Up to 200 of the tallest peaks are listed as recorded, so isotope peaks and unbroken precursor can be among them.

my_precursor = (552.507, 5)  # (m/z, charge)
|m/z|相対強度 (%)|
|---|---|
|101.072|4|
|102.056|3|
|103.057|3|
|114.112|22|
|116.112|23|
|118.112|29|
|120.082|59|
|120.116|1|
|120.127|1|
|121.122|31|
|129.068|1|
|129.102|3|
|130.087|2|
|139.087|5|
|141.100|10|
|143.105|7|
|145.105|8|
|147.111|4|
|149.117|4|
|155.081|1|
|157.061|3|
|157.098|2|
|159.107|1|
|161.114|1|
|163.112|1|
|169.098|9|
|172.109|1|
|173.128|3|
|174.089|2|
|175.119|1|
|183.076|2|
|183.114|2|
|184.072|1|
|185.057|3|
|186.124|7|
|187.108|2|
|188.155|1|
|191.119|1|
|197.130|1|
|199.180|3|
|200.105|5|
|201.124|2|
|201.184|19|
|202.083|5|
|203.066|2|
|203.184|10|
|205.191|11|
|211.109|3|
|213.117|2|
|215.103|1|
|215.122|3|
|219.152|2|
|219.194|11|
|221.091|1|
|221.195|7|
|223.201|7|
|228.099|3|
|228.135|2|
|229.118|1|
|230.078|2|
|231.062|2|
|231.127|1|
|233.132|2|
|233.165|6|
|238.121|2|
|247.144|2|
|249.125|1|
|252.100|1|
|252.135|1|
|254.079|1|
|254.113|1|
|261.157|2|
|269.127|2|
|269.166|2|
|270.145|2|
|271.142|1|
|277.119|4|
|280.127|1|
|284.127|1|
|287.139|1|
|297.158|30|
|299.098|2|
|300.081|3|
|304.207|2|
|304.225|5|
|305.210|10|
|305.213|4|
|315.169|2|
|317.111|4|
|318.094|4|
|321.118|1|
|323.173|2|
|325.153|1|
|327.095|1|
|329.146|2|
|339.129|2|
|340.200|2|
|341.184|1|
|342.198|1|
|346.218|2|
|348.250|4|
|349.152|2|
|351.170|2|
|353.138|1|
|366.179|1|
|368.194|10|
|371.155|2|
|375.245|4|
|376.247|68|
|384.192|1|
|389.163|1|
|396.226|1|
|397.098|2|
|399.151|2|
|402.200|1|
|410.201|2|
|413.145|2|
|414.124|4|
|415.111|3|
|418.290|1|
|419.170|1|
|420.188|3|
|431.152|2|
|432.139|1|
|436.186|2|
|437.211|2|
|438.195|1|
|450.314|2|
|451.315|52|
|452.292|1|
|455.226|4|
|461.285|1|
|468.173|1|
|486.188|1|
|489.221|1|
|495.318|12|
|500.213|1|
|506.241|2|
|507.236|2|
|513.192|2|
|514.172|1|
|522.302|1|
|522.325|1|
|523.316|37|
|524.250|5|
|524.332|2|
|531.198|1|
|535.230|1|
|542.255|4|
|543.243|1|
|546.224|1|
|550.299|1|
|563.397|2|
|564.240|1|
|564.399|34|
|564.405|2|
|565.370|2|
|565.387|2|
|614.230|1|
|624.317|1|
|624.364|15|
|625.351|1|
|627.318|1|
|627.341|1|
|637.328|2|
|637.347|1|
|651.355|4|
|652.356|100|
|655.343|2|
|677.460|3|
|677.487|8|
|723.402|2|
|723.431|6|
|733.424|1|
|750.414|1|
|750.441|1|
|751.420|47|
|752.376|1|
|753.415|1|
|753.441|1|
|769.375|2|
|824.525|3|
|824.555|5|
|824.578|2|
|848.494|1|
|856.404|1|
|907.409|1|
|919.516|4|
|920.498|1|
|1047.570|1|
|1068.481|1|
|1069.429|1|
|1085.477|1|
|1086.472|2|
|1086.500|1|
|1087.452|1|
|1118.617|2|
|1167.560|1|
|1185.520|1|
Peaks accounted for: 101.072 -> Q immonium | 102.056 -> E immonium | 114.112 -> reporter ion | 116.112 -> reporter ion | 118.112 -> reporter ion | 120.116 -> reporter ion | 121.122 -> reporter ion | 169.098 -> int PA | 173.128 -> int SL-CO | 183.114 -> int SL-H2O | 184.072 -> int NS-H2O | 187.108 -> int DV-CO | 201.124 -> int SL | 202.083 -> int NS | 211.109 -> int EV-H2O | 215.103 -> int DV | 228.135 -> int LN | 229.118 -> int EV | 233.165 -> int FI-CO | 247.144 -> int VF | 261.157 -> int FI | 277.119 -> int FE | 305.210 -> cleaved tag | 329.146 -> int NDV | 348.250 -> a1 | 368.194 -> int PAQA | 376.247 -> b1 | 431.152 -> int NSND | 451.315 -> y1 | 455.226 -> int PAQAS | 495.318 -> a2 | 523.316 -> b2 | 542.255 -> int PAQASS | 564.399 -> y2 | 624.364 -> a3 | 652.356 -> b3 | 677.487 -> y3 | 723.431 -> a4 | 733.424 -> b4-H2O | 751.420 -> b4 | 824.555 -> y4 | 919.516 -> b6 | 920.498 -> y14^2 | 1047.570 -> b7 | 1118.617 -> b8
Candidates: {"(itraq8)-AFEVPAQASSLNSNDVFILK(itraq8)": "99%"}
PTMs: an iTRAQ 8-plex tag on the N-terminus and an iTRAQ 8-plex tag on K20
Formula: C111[13C]14H200N30[15N]2O37
Calculated monoisotopic mass: 2757.5163 Da
Matched intensity: 57%
Protein match: Villin-1 (VIL1, A0ABI7YPH3)
Position in protein: 530-549
Measured neutral mass: 2757.499 Da
Order not shown by the fragments: P5-A6, S9-V16

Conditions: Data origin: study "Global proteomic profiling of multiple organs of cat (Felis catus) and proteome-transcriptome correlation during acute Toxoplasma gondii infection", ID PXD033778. The material is from Felis catus. Experimental condition: time: 7 days post-infection. The enzyme used for digestion was trypsin. The instrument used was TripleTOF 5600.